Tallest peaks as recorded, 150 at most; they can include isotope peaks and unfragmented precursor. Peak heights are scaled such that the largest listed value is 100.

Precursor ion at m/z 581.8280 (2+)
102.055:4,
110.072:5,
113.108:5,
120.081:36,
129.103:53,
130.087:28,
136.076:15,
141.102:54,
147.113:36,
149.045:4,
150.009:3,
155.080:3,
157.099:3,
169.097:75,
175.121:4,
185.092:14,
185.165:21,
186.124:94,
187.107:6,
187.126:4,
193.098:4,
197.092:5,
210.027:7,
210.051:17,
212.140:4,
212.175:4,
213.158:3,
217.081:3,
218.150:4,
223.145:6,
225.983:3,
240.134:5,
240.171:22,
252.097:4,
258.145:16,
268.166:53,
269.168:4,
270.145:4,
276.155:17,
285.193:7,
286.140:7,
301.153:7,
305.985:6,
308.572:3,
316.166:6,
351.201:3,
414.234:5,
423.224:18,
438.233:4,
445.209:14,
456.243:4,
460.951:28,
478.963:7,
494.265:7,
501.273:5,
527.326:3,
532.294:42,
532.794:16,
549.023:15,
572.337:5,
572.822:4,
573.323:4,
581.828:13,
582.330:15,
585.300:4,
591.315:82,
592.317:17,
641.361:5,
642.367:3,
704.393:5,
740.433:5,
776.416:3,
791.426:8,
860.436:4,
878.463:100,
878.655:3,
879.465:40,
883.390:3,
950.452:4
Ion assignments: y1+ (147.113), y2+ (276.155), y3+ (423.224), y4+ (494.265), y5+ (591.315), y6+ (704.393), y7+ (791.426), y8+ (878.463), y9++ (532.294), b2+ (285.193), b5+ (572.337), b7+ (740.433), y1-H2O+ (129.103), y1-NH3+ (130.087), y2-H2O+ (258.145), b2-NH3+ (268.166), precursor-H2O++ (572.822), precursor++ (581.828), int(PA-CO) (141.102), int(PA) (169.097), int(PAF) (316.166), int(PAFE) (445.209), imm. E (102.055), imm. F (120.081), b2-NH3+ isotope (269.168), y9++ isotope (532.794), precursor-H2O++ isotope (573.323), precursor++ isotope (582.330), y5+ isotope (592.317), y8+ isotope (879.465)
Rank 1: VK(cam)SSLPAFEK (leaning, 70%)

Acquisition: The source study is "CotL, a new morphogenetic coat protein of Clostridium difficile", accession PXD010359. The sample derives from Clostridioides difficile 630. The sample: strain: 630; material: spores; extract: total spore proteins, urea 8 M. The peptides come from proteins digested with trypsin. Spectra were recorded on Q Exactive HF using HCD fragmentation.